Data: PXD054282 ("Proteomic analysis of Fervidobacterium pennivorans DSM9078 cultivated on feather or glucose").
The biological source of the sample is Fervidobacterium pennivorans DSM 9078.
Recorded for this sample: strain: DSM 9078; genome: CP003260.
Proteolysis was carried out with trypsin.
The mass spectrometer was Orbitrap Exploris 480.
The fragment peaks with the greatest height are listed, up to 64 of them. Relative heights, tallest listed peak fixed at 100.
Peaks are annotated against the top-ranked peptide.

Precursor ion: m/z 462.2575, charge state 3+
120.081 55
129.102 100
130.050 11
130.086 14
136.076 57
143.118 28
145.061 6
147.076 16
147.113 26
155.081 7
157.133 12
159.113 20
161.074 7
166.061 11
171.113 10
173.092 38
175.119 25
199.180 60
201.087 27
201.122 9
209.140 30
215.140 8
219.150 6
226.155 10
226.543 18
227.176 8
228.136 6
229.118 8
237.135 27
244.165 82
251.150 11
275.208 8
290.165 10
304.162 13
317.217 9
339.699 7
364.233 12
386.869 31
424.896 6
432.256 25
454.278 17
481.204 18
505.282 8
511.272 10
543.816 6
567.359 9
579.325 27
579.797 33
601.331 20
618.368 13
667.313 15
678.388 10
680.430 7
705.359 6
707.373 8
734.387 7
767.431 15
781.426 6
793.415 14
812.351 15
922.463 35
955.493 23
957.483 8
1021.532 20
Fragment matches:
- y1 +R, 175.119
- y2 +E, 304.162
- y3 +K, 432.256
- y4 +F, 579.325
- y4++, 290.165
- y5 +V, 678.388
- y5++, 339.699
- y6 +D, 793.415
- y7 +E, 922.463
- y8 +V, 1021.532
- y8++, 511.272
- y9++ +H, 579.797
- y9+++, 386.869
- b2 +II, 227.176
- b3 +H, 364.233
- b6 +VED, 707.373
- a2, 199.180
- HVED internal, 481.204
- imm. F, 120.081
Proposed sequence: IIHVEDVFKER (99%)
PTMs: none | Elemental formula: C63H101N17O18 | Calculated monoisotopic mass: 1383.7510 Da | Precursor mass error: -0.3 ppm | Explained intensity: 34% | Backbone bonds with an ion: 9 of 10 | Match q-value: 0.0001 | Taxon: Fervidobacterium pennivorans